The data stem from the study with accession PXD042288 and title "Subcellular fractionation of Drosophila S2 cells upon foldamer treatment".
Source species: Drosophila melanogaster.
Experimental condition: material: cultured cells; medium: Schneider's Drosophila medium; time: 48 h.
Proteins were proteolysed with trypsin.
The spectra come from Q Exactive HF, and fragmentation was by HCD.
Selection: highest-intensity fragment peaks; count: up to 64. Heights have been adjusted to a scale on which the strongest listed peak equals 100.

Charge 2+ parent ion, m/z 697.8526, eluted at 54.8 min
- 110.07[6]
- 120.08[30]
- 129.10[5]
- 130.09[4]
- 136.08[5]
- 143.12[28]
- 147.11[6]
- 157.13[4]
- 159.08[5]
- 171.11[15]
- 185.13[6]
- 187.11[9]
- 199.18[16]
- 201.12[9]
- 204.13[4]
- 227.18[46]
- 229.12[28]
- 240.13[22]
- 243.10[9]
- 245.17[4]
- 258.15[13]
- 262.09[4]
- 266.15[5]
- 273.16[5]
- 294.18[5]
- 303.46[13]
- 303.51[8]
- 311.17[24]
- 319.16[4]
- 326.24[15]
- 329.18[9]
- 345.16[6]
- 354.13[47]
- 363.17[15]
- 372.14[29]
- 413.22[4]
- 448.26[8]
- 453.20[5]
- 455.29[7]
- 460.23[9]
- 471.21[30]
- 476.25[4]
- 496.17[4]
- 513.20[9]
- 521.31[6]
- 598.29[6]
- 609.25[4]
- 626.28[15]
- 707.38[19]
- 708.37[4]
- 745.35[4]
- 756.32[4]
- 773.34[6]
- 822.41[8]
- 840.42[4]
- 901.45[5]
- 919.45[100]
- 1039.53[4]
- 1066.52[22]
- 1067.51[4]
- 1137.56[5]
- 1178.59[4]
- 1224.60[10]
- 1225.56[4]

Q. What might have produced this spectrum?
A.
1. GISAFPDGENIFK (near certain, 99%)

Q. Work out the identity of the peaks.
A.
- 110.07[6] n/a
- 120.08[30] imm. F
- 129.10[5] y1-H2O
- 130.09[4] y1-NH3
- 136.08[5] n/a
- 143.12[28] a2
- 147.11[6] y1
- 157.13[4] n/a
- 159.08[5] SA internal
- 171.11[15] b2
- 185.13[6] n/a
- 187.11[9] n/a
- 199.18[16] n/a
- 201.12[9] IS internal
- 204.13[4] n/a
- 227.18[46] n/a
- 229.12[28] n/a
- 240.13[22] b3-H2O
- 243.10[9] n/a
- 245.17[4] n/a
- 258.15[13] b3
- 262.09[4] n/a
- 266.15[5] n/a
- 273.16[5] n/a
- 294.18[5] y2
- 303.46[13] n/a
- 303.51[8] n/a
- 311.17[24] b4-H2O
- 319.16[4] n/a
- 326.24[15] n/a
- 329.18[9] b4
- 345.16[6] n/a
- 354.13[47] n/a
- 363.17[15] n/a
- 372.14[29] n/a
- 413.22[4] n/a
- 448.26[8] a5
- 453.20[5] n/a
- 455.29[7] n/a
- 460.23[9] y8^2
- 471.21[30] n/a
- 476.25[4] b5
- 496.17[4] n/a
- 513.20[9] PDGEN internal
- 521.31[6] y4
- 598.29[6] n/a
- 609.25[4] n/a
- 626.28[15] PDGENI internal
- 707.38[19] y6
- 708.37[4] n/a
- 745.35[4] b8
- 756.32[4] n/a
- 773.34[6] n/a
- 822.41[8] y7
- 840.42[4] n/a
- 901.45[5] y8-H2O
- 919.45[100] y8
- 1039.53[4] n/a
- 1066.52[22] y9
- 1067.51[4] n/a
- 1137.56[5] y10
- 1178.59[4] n/a
- 1224.60[10] y11
- 1225.56[4] n/a

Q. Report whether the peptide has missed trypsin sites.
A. Count: 0.